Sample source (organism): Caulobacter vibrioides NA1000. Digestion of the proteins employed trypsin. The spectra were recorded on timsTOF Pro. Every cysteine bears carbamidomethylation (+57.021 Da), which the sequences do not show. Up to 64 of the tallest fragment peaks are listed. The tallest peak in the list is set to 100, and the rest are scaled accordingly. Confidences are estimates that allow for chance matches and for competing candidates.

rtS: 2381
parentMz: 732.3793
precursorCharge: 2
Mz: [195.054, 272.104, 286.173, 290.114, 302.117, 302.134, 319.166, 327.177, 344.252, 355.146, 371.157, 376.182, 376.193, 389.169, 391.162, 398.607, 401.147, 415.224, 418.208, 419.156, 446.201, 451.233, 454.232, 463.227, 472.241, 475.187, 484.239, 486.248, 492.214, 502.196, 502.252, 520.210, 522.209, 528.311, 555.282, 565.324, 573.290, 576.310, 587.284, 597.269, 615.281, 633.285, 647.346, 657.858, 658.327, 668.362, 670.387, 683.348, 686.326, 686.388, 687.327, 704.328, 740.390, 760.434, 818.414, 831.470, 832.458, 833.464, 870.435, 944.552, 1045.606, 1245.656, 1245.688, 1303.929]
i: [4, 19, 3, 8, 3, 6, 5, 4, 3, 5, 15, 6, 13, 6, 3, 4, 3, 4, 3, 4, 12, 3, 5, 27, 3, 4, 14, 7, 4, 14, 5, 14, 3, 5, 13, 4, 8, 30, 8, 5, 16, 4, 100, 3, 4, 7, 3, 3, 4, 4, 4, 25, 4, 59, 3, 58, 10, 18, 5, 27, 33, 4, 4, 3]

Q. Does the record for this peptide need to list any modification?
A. No modification to report.

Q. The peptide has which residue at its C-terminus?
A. Arginine, symbol R.

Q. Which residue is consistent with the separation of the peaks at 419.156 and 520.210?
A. A difference of 101.054 is observed; it matches threonine (T), residue mass 101.048.

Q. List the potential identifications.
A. MSAETLALAISGSGR - 0.99

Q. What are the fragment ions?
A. 647.346 is y7+, 760.434 is y8+, 831.470 is y9+, 1045.606 is y11+, 576.310 is y6+, 944.552 is y10+, 463.227 is y5+, 704.328 is b7+, 272.104 is b3-H2O+, 615.281 is b6-H2O+, 520.210 is b5+, 502.196 is b5-H2O+, 376.193 is y4+, 446.201 is y5-NH3+, 290.114 is b3+, 389.169 is internal SAET, 302.134 is internal AET, 870.435 is b9-H2O+, 419.156 is b4+, 492.214 is a5+, 686.326 is b7-H2O+, 633.285 is b6+, 1245.688 is y13+, 391.162 is a4+, 401.147 is b4-H2O+, 657.858 is y14-H2O++

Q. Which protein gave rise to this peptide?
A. Cyclic pyranopterin monophosphate synthase (moaC, B8GWX1), residues 36 to 50.

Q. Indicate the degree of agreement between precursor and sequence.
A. Calculation gives m/z 732.3798, hence an error of -0.6 ppm.